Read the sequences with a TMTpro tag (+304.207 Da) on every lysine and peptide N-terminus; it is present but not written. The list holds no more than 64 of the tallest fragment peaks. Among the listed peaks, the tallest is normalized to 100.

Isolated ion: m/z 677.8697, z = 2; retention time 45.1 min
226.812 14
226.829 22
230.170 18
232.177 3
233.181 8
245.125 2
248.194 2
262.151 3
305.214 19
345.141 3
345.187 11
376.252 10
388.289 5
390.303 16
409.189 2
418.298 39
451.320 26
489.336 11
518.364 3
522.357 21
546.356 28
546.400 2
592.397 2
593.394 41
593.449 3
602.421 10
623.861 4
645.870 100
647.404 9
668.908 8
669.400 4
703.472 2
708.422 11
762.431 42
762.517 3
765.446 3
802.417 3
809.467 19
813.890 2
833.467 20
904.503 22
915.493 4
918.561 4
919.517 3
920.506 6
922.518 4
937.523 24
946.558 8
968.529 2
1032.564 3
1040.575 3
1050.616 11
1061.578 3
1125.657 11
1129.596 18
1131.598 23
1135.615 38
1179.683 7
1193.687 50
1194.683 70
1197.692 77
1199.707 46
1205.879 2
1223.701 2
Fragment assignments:
245.125 y2-NH3
262.151 y2
305.214 cleaved tag
345.187 y3-CH4SO
376.252 b1
409.189 y3
489.336 b2
602.421 b3
645.870 parent-CH4SO(2+)
703.472 b4
915.493 y8-CH4SO
918.561 a6
946.558 b6
Match: ALITQDM[+15.9949]SR - 90%
Mods: oxidation on M7
Formula: C50[13C]7H100N14[15N]2O19S
Calculated mass: 1353.7247 Da
Matched intensity: 19%
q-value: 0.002
Neutral mass: 1353.725 Da
Residues whose order the peaks leave open: Q5-D6, S8-R9
Probably co-isolated: LQTDAAK (2+), giving y1 451.320, y2 522.357, b2 546.356, y3 593.394, b3 647.404, y4 708.422, b4 762.431, y5 809.467, b5 833.467, b6 904.503, y6 937.523

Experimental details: The digestion used trypsin. Instrument | Orbitrap Fusion Lumos.